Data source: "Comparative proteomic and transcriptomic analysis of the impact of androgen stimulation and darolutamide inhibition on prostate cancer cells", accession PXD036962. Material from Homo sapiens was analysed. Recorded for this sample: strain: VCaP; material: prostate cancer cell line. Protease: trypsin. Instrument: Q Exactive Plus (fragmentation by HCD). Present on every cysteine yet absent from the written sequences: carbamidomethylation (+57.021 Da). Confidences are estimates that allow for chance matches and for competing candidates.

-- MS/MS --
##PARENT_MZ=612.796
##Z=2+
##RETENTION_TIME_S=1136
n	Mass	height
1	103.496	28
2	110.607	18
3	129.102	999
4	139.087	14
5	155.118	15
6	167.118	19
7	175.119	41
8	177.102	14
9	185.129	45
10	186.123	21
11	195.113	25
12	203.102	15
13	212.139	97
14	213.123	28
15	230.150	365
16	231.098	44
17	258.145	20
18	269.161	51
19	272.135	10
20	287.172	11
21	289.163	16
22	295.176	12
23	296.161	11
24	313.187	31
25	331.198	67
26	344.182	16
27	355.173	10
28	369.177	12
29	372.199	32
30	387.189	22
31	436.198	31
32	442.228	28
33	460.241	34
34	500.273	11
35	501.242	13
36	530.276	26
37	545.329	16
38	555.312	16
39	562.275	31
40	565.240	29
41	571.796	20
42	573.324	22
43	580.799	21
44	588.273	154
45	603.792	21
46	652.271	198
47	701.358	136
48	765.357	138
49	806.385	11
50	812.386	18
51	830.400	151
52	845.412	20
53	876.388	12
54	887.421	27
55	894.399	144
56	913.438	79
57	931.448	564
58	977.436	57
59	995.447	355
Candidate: TKTEISEM(+15.99)NR
Estimated confidence: very high
PTMs: oxidation on M8
Molecular formula: C48H85N15O20S
Bond coverage: 9 of 9
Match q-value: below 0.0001
Protein's organism: Homo sapiens
Neutral mass: 1223.577 Da
Marked peaks: 175.119 is y1+ | 289.163 is y2+ | 436.198 is y3+ | 565.240 is y4+ | 652.271 is y5+ | 765.357 is y6+ | 894.399 is y7+ | 995.447 is y8+ | 562.275 is y9++ | 230.150 is b2+ | 331.198 is b3+ | 460.241 is b4+ | 573.324 is b5+ | 272.135 is y2-NH3+ | 372.199 is y3-CH4SO+ | 501.242 is y4-CH4SO+ | 588.273 is y5-CH4SO+ | 701.358 is y6-CH4SO+ | 830.400 is y7-CH4SO+ | 876.388 is y7-H2O+ | 931.448 is y8-CH4SO+ | 977.436 is y8-H2O+ | 530.276 is y9-CH4SO++ | 212.139 is b2-H2O+ | 213.123 is b2-NH3+ | 313.187 is b3-H2O+ | 442.228 is b4-H2O+ | 555.312 is b5-H2O+ | 545.329 is a5+ | 580.799 is parent-CH4SO++ | 603.792 is parent-H2O++ | 344.182 is internal TEI